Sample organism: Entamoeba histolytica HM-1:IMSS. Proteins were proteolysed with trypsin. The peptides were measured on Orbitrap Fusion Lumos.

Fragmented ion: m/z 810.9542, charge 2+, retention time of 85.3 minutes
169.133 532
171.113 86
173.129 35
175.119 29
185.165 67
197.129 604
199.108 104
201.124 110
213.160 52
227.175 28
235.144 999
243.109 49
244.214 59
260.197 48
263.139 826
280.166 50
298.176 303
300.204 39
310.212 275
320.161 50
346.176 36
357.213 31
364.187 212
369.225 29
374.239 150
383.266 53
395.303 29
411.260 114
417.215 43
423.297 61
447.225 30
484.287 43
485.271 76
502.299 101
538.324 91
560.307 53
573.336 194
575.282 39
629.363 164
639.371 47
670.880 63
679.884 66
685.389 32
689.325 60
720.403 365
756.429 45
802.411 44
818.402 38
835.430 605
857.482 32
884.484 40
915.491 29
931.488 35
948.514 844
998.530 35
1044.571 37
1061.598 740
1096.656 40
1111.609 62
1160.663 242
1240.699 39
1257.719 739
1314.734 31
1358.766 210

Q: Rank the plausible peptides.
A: YVTPVILDFAQNLK
Conf.: 99%
Also possible: none in contention

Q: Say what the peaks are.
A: 169.133 is internal-PV-CO, 171.113 is internal-TP-CO, 173.129 is internal-VT-CO, 185.165 is internal-VI-CO, 197.129 is internal-PV, 199.108 is internal-TP, 201.124 is internal-VT, 213.160 is internal-VI, 227.175 is internal-IL, 235.144 is a2, 243.109 is internal-QN, 260.197 is y2, 263.139 is b2, 280.166 is internal-VTP-H2O, 298.176 is internal-VTP, 310.212 is internal-PVI, 346.176 is b3-H2O, 357.213 is y3-NH3, 364.187 is b3, 374.239 is y3, 411.260 is internal-TPVI, 423.297 is internal-PVIL, 447.225 is internal-LDFA, 484.287 is y4-H2O, 485.271 is y4-NH3, 502.299 is y4, 538.324 is internal-PVILD, 560.307 is b5, 573.336 is y5, 629.363 is y11++, 670.880 is y12-H2O++, 679.884 is y12++, 685.389 is internal-PVILDF, 720.403 is y6, 818.402 is y7-NH3, 835.430 is y7, 931.488 is y8-NH3, 948.514 is y8, 1044.571 is y9-NH3, 1061.598 is y9, 1160.663 is y10, 1240.699 is y11-NH3, 1257.719 is y11, 1358.766 is y12

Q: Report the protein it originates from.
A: Dolichyl-diphosphooligosaccharide--protein glycosyltransferase 48 kDa subunit (EHI_183010, C4LV77), residues 275 to 288.